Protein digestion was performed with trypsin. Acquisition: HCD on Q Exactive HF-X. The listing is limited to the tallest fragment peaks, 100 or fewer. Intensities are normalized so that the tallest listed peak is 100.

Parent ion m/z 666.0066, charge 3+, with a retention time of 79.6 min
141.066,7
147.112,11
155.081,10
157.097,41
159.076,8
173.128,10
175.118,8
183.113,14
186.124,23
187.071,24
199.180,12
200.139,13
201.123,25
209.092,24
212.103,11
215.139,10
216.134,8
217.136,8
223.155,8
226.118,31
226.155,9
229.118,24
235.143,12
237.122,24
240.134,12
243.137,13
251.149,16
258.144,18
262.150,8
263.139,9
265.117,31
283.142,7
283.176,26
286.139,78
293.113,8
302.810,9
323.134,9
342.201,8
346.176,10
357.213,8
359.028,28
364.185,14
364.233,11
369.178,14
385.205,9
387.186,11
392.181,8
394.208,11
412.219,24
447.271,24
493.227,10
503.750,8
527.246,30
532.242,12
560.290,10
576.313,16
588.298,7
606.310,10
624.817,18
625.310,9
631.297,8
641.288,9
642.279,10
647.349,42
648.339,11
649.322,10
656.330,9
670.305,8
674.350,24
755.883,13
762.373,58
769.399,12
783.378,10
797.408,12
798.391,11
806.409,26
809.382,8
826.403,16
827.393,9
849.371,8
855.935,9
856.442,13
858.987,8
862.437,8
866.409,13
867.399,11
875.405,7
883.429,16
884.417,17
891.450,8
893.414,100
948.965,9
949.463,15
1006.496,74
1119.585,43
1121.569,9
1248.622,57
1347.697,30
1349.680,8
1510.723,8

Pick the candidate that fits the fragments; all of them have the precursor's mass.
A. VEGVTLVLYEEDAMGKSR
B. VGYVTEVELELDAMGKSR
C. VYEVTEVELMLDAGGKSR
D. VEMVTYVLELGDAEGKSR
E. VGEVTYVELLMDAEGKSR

VGEVTYVELLMDAEGKSR, labeled E. Ion types: b and y; matched: 11 for A, 14 for B, 7 for C, 10 for D and 24 for E.

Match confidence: 99%
Annotation: b2 157.10; internal-GE-CO 159.08; internal-VT-CO 173.13; y1 175.12; internal-VT-H2O 183.11; internal-GK 186.12; internal-GE 187.07; internal-VT 201.12; internal-KS 216.13; internal-EV 229.12; internal-YV-CO 235.14; internal-TY-CO 237.12; a3 258.14; y2 262.15; internal-YV 263.14; internal-TY 265.12; b3 286.14; internal-VEL 342.20; internal-VTY-H2O 346.18; a4 357.21; internal-VTY 364.19; b4 385.21; internal-GEVT 387.19; internal-YVE 392.18; y4 447.27; internal-EVTY 493.23; y9(2+) 503.75; y10(2+) 560.29; y5 576.31; y11(2+) 624.82; b6-H2O 631.30; y6 647.35; b6 649.32; y12(2+) 674.35; y13(2+) 755.88; y7 762.37; y14-H2O(2+) 797.41; y14(2+) 806.41; y15(2+) 855.94; y15(2+) M+1 856.44; y8-H2O 875.41; y8 893.41; y17(2+) 948.97; y17(2+) M+1 949.46; y9 1006.50; y10 1119.59; y11 1248.62; y12 1347.70; b12 1349.68